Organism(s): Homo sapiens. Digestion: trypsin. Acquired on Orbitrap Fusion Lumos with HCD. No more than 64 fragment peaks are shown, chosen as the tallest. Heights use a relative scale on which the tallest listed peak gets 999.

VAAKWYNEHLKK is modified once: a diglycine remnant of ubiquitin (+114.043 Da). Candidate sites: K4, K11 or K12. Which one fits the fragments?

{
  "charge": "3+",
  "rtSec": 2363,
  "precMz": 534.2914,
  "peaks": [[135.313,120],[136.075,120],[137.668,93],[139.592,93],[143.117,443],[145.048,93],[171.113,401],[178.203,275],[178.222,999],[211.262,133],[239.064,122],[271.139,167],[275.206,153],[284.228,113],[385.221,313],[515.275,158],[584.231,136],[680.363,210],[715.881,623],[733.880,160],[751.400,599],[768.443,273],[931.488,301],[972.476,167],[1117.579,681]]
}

A modification at K4 accounts for y2 at 275.206 and y8 at 1117.579, whereas one at K11 does not. Fits K4, not K12: y2 at 275.206 and y8 at 1117.579. Site = K4; peptide = VAAK(gg)WYNEHLKK.

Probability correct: 0.99
Interpreted peaks:
y8: 1117.58
y10++: 715.88
y11++: 751.40
a2: 143.12
b2: 171.11
internal-AAK(gg): 385.22
y6: 768.44
y9++: 680.36
y2: 275.21
imm(Y): 136.08